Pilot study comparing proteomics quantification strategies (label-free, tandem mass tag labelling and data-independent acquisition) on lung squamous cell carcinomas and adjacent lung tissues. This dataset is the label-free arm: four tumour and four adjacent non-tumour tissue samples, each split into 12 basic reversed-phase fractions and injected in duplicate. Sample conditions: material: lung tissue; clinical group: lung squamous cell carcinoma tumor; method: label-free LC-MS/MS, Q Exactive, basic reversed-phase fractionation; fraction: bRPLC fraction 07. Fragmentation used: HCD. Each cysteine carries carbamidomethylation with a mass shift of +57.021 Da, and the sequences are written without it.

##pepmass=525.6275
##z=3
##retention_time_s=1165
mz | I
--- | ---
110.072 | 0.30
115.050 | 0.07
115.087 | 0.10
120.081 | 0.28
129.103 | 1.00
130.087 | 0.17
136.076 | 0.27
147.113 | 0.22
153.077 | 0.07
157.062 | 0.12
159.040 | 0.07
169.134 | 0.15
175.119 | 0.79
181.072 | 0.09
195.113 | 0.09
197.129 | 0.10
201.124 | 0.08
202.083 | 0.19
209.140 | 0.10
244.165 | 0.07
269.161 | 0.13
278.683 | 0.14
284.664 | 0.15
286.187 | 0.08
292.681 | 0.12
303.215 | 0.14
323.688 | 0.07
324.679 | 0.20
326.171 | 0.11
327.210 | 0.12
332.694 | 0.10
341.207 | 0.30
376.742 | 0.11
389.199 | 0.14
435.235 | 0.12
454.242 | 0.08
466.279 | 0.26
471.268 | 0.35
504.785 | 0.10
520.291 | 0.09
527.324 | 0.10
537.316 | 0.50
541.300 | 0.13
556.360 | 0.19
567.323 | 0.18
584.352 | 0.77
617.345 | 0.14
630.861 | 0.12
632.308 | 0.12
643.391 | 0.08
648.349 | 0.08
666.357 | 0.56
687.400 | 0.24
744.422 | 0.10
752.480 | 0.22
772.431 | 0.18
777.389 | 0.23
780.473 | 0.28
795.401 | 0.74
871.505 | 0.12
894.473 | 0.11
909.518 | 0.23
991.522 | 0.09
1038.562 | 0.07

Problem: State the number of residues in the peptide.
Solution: Number of residues: 13.

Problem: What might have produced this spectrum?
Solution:
  SNLRLPVEEAYKR, probability 99%

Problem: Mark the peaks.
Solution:
- 136.076: immonium Y
- 169.134: PV-CO internal
- 175.119: y1
- 197.129: PV internal
- 202.083: b2
- 269.161: y4 2+
- 286.187: y2-NH3
- 292.681: b5 2+
- 303.215: y2
- 324.679: y5-H2O 2+
- 326.171: PVE internal
- 332.694: b6-NH3 2+
- 341.207: b6 2+
- 389.199: y6-H2O 2+
- 454.242: b4-NH3
- 466.279: y3
- 471.268: b4
- 520.291: y4-NH3
- 537.316: y4
- 556.360: a5
- 567.323: b5-NH3
- 584.352: b5
- 630.861: y10 2+
- 648.349: y5-H2O
- 666.357: y5
- 687.400: y11 2+
- 744.422: y12 2+
- 752.480: a7
- 777.389: y6-H2O
- 780.473: b7
- 795.401: y6
- 894.473: y7
- 909.518: b8
- 991.522: y8
- 1038.562: b9